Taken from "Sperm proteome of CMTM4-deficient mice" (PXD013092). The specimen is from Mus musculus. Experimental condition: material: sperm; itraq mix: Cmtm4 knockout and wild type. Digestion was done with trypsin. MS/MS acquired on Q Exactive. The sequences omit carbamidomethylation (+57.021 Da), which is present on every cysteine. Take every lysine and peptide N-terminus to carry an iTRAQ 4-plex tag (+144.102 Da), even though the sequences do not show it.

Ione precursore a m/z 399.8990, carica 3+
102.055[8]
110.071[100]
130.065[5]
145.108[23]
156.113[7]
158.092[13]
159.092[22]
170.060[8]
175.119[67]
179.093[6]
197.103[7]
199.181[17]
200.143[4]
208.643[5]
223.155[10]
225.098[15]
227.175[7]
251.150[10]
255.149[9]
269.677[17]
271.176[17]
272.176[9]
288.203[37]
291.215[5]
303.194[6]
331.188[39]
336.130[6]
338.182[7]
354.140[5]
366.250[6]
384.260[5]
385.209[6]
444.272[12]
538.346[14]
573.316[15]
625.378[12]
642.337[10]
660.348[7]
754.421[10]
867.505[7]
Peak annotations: 110.071 = imm H | 175.119 = y1 | 331.188 = b1 | 288.203 = y2 | 145.108 = whole tag | 159.092 = imm W | 271.176 = y2-NH3 | 199.181 = internal-LL-CO | 269.677 = y4++ | 573.316 = b3 | 225.098 = internal-SH | 538.346 = y4 | 158.092 = y1-NH3 | 444.272 = b2 | 625.378 = y5 | 754.421 = y6 | 223.155 = internal-HL-CO | 251.150 = internal-HL | 642.337 = b4-H2O | 102.055 = imm E | 660.348 = b4 | 197.103 = internal-SH-CO | 338.182 = internal-SHL | 867.505 = y7 | 227.175 = internal-LL | 303.194 = a1 | 336.130 = internal-ESH-H2O | 384.260 = y3-NH3 | 354.140 = internal-ESH
Best hit: WLESHLLR
ID confidence: secure, 99%
Chemical formula: C53[13C]3H88N15[15N]O13
Mass error: -3.0 ppm
Protein's organism: Mus musculus
Neutral mass: 1196.675 Da